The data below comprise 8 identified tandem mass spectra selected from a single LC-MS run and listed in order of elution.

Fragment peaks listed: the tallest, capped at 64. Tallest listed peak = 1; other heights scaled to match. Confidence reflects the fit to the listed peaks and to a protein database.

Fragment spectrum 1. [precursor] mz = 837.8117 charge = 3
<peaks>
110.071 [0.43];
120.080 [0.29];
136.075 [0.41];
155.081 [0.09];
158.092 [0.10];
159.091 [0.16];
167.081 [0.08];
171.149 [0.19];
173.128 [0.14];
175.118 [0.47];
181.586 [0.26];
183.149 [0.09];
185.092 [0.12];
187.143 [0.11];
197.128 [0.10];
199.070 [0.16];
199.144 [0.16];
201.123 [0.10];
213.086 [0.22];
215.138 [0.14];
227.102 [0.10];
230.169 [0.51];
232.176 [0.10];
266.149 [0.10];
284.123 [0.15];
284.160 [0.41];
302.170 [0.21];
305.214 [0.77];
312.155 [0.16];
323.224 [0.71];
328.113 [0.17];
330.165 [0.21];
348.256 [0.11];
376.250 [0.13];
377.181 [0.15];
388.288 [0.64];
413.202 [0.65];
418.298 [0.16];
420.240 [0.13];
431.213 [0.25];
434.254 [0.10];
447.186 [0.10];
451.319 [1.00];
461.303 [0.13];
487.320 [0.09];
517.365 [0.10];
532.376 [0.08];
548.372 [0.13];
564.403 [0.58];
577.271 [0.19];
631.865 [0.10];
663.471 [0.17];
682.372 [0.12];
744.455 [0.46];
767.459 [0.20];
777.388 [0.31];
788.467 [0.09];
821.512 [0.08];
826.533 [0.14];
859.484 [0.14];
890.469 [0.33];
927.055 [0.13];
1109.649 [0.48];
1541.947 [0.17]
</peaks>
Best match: (+42.01)-SSITIDPDVK(+304.21)PGEYVIK(+304.21)
Chance of being right: 99%
Species: Mus musculus
Stretches of unproven order: S1-I3, I5-D6, P7-V9, P11-E13
Fragment assignments: 136.08 -> imm. Y, 199.07 -> b2-H2O+, 284.12 -> internal PGE, 302.17 -> a3+, 305.21 -> tag ion, 312.16 -> b3-H2O+, 328.11 -> internal DPD, 330.17 -> b3+, 413.20 -> b4-H2O+, 431.21 -> b4+, 447.19 -> internal PGEY, 451.32 -> y1+, 564.40 -> y2+, 663.47 -> y3+, 744.46 -> internal PDVK(+304.21), 826.53 -> y4+, 927.06 -> y11++, 1109.65 -> y7+, 1541.95 -> y8+

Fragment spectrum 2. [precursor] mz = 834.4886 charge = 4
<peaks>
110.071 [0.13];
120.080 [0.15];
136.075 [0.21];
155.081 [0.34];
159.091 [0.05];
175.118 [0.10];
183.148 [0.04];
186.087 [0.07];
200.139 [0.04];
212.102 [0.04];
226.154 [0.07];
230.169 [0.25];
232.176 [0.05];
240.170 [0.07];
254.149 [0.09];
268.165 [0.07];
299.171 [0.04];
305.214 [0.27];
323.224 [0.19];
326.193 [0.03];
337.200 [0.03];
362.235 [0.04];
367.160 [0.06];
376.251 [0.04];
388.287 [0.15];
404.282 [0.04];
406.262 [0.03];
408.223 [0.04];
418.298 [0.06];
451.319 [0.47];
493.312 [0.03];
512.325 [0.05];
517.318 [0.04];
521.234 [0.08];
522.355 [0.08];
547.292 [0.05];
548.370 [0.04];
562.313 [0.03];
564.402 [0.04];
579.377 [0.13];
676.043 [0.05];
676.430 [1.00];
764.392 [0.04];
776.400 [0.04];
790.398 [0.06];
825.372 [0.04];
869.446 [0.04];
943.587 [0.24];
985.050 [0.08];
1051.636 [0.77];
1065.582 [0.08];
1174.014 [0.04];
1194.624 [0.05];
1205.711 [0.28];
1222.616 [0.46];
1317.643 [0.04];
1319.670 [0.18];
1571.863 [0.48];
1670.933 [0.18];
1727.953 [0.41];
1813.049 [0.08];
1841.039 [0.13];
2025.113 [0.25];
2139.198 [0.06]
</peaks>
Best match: (+304.21)-GEAGK(+304.21)PGPPGDVGLQGLPGVPGIPGAK(+304.21)
Chance of being right: 99%
Species: Mus musculus
Stretches of unproven order: E2-A3, G4-K5, P6-G7, P8-D11, G16-L17, P18-V20, P21-I23
Fragment assignments: 155.08 -> internal PG, 186.09 -> internal QG, 254.15 -> internal PGV, 268.17 -> internal GLP, 299.17 -> internal GLQ, 305.21 -> tag ion, 362.24 -> b1+, 367.16 -> internal PPGD, 408.22 -> internal PGVPG, 451.32 -> y1+, 517.32 -> b5-H2O++, 521.23 -> internal PGPPGD, 522.36 -> y2+, 562.31 -> b3+, 579.38 -> y3+, 676.43 -> y4+, 943.59 -> y7+, 985.05 -> b15++, 1051.64 -> b5+, 1205.71 -> b7+, 1571.86 -> b11+, 1670.93 -> b12+, 1727.95 -> b13+, 1813.05 -> a14+, 1841.04 -> b14+, 2139.20 -> b17+

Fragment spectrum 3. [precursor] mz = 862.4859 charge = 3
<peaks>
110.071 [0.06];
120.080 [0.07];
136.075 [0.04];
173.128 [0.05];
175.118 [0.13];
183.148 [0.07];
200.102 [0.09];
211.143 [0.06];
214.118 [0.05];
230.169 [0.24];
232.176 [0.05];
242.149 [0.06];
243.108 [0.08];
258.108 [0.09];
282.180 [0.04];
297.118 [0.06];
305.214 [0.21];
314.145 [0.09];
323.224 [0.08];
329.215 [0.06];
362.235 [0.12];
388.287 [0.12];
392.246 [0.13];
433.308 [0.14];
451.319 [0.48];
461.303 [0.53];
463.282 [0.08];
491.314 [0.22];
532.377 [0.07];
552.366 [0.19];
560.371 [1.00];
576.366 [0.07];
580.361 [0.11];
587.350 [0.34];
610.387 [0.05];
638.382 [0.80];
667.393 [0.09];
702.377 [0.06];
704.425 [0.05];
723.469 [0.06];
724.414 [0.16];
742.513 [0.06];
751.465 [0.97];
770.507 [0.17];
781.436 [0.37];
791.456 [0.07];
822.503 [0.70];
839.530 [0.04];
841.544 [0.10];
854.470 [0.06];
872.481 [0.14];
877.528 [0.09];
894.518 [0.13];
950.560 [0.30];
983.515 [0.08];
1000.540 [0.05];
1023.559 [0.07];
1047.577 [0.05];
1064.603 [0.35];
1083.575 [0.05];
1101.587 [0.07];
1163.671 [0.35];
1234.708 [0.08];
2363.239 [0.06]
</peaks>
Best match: (+304.21)-SVFIAQNVASLQELGGSEK(+304.21)
Chance of being right: 99%
Species: Mus musculus
Stretches of unproven order: S10-Q12
Fragment assignments: 120.08 -> imm. F, 200.10 -> internal AQ, 214.12 -> internal NV, 242.15 -> internal LQ, 243.11 -> internal QN, 258.11 -> internal QE, 305.21 -> tag ion, 314.15 -> internal AQN, 392.25 -> b1+, 433.31 -> y1-H2O+, 451.32 -> y1+, 491.31 -> b2+, 580.36 -> y2+, 610.39 -> a3+, 638.38 -> b3+, 667.39 -> y3+, 723.47 -> a4+, 724.41 -> y4+, 751.47 -> b4+, 781.44 -> y5+, 822.50 -> b5+, 894.52 -> y6+, 950.56 -> b6+, 1023.56 -> y7+, 1047.58 -> b7-NH3+, 1064.60 -> b7+, 1163.67 -> b8+, 1234.71 -> b9+

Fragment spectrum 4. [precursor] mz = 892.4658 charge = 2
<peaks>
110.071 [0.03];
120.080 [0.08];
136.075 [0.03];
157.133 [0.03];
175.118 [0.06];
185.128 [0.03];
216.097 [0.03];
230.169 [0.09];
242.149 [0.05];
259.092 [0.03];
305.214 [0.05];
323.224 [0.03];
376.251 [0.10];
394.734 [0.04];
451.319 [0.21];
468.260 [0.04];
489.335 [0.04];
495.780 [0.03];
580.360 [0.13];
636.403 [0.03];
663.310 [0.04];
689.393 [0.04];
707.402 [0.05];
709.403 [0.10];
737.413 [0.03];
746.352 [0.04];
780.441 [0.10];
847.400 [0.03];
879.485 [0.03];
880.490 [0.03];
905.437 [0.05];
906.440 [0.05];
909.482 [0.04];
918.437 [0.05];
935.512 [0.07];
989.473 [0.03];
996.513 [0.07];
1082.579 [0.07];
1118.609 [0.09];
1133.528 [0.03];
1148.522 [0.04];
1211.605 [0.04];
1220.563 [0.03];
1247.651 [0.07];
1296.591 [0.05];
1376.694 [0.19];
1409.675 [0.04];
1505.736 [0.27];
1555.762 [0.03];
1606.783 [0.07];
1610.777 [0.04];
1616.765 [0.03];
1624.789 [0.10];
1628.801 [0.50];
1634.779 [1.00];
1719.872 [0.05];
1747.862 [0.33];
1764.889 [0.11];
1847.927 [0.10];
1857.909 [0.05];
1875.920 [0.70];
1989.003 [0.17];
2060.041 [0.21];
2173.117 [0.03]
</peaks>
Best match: (+304.21)-ALFAGDIEEMVER
Chance of being right: 90%
Species: Mus musculus
Stretches of unproven order: A4-D6, I7-E8, E9-E12
Fragment assignments: 120.08 -> imm. F, 175.12 -> y1+, 305.21 -> tag ion, 376.25 -> b1+, 489.34 -> b2+, 636.40 -> b3+, 663.31 -> y5+, 879.49 -> b6+, 905.44 -> y7+, 906.44 -> y7+ isotope, 1148.52 -> y10+
Looks chimeric with: (+304.21)-APFSVEFVFESGSAATGGNQASGR [z=3] - 707.40 -> b4+, 746.35 -> y8+, 847.40 -> y9+, 918.44 -> y10+, 935.51 -> b6+, 989.47 -> y11+, 1082.58 -> b7+, 1133.53 -> y13+, 1220.56 -> y14+

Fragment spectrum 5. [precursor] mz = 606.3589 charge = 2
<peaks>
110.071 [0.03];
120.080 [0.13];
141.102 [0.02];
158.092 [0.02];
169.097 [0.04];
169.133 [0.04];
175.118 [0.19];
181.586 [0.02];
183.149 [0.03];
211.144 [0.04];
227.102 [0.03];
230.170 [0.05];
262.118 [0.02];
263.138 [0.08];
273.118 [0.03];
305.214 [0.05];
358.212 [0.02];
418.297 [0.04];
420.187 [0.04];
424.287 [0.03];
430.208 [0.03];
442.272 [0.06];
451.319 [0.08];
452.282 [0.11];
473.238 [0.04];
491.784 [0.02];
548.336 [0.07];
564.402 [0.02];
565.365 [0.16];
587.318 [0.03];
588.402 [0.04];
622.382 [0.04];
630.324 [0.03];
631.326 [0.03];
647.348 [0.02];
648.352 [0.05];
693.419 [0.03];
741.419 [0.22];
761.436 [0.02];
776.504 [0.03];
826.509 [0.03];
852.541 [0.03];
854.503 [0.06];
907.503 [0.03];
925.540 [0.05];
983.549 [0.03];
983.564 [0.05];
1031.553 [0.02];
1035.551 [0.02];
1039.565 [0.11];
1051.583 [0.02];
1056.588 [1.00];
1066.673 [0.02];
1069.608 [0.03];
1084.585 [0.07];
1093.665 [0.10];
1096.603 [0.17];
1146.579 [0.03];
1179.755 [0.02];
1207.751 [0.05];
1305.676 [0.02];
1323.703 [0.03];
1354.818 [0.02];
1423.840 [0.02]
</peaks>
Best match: (+304.21)-FLPLFDR
Chance of being right: 90%
Species: Mus musculus
Stretches of unproven order: P3-D6
Fragment assignments: 120.08 -> imm. F, 158.09 -> y1-NH3+, 175.12 -> y1+, 273.12 -> y2-NH3+, 305.21 -> tag ion, 420.19 -> y3-NH3+, 424.29 -> a1+, 452.28 -> b1+, 565.37 -> b2+, 630.32 -> y5-NH3+, 647.35 -> y5+

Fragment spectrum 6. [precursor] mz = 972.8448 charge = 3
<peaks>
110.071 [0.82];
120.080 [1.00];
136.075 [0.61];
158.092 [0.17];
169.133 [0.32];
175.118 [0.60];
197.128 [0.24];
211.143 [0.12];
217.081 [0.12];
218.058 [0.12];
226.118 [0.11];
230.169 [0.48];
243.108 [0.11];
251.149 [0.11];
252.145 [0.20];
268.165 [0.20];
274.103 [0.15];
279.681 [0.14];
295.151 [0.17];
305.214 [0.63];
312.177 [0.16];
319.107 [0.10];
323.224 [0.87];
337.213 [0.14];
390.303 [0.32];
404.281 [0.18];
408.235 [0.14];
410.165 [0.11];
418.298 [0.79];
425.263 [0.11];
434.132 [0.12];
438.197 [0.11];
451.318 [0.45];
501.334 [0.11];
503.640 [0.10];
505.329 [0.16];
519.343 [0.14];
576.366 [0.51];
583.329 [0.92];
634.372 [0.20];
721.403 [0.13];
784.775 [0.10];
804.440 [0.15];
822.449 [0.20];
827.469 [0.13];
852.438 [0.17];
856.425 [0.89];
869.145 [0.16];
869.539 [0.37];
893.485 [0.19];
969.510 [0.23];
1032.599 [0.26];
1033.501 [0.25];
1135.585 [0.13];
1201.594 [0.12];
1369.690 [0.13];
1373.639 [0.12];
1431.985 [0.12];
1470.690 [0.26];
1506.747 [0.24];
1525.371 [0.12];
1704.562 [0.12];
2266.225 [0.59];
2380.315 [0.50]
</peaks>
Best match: (+304.21)-LTGPPVYPVAFPPQDSVQQWTER
Chance of being right: 90%
Species: Mus musculus
Stretches of unproven order: P4-V6, P8-F11, P13-D15, S16-E22
Fragment assignments: 120.08 -> imm. F, 136.08 -> imm. Y, 158.09 -> y1-NH3+, 175.12 -> y1+, 268.17 -> internal PVA, 305.21 -> tag ion, 390.30 -> a1+, 418.30 -> b1+, 438.20 -> internal PPQD, 501.33 -> b2-H2O+, 519.34 -> b2+, 576.37 -> b3+, 869.54 -> b6+, 1032.60 -> b7+, 1033.50 -> y8+, 1373.64 -> y11+, 1470.69 -> y12+

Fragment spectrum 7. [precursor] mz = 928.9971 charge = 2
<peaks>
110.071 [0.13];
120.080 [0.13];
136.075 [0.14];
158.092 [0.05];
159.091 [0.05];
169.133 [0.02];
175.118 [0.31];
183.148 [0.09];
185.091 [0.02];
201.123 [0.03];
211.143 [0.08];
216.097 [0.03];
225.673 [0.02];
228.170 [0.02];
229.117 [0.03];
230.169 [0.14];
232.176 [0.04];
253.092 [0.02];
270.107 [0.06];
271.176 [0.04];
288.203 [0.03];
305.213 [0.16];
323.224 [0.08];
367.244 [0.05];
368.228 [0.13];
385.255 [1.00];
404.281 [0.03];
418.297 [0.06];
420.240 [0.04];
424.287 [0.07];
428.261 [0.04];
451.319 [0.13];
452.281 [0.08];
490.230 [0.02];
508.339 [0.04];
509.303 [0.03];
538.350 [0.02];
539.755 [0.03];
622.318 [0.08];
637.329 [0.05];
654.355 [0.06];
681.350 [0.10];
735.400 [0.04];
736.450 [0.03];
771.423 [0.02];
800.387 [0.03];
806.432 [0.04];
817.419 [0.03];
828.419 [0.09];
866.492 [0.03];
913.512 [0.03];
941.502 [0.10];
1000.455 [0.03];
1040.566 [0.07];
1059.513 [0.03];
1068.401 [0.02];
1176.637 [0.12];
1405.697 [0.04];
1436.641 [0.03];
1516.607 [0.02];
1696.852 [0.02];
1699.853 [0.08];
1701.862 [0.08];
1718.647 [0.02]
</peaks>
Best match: (+304.21)-FGGDFLVYPGDPLR
Chance of being right: 99%
Species: Mus musculus
Stretches of unproven order: G3-D4, P9-D11
Fragment assignments: 120.08 -> imm. F, 136.08 -> imm. Y, 158.09 -> y1-NH3+, 175.12 -> y1+, 183.15 -> internal PL-CO, 211.14 -> internal PL, 270.11 -> internal PGD, 271.18 -> y2-NH3+, 288.20 -> y2+, 305.21 -> tag ion, 367.24 -> y3-H2O+, 368.23 -> y3-NH3+, 385.26 -> y3+, 424.29 -> a1+, 452.28 -> b1+, 509.30 -> b2+, 637.33 -> y6-NH3+, 654.36 -> y6+, 681.35 -> b4+, 800.39 -> y7-NH3+, 817.42 -> y7+, 828.42 -> b5+, 913.51 -> a6+, 941.50 -> b6+, 1040.57 -> b7+, 1176.64 -> y10+, 1405.70 -> y13+

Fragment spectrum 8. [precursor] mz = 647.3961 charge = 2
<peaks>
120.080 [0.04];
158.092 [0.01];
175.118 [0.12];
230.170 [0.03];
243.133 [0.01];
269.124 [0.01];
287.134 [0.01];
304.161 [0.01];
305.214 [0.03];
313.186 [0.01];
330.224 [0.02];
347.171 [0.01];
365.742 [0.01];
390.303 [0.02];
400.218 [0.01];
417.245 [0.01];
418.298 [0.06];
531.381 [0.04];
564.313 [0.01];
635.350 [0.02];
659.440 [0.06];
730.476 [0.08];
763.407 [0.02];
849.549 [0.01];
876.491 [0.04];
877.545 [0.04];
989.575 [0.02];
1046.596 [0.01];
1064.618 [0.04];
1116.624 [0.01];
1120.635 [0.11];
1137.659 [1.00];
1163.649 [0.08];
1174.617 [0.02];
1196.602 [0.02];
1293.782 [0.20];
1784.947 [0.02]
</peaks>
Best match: (+304.21)-LLQAFLER
Chance of being right: 99%
Species: Mus musculus
Stretches of unproven order: none
Fragment assignments: 120.08 -> imm. F, 158.09 -> y1-NH3+, 175.12 -> y1+, 287.13 -> y2-NH3+, 304.16 -> y2+, 305.21 -> tag ion, 313.19 -> internal LQA, 347.17 -> internal QAF, 390.30 -> a1+, 400.22 -> y3-NH3+, 417.25 -> y3+, 418.30 -> b1+, 531.38 -> b2+, 564.31 -> y4+, 635.35 -> y5+, 659.44 -> b3+, 730.48 -> b4+, 763.41 -> y6+, 849.55 -> a5+, 876.49 -> y7+, 877.55 -> b5+, 1293.78 -> p+

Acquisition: The origin of the sample is Mus musculus. Digested with trypsin. These spectra were measured on Orbitrap Fusion Lumos.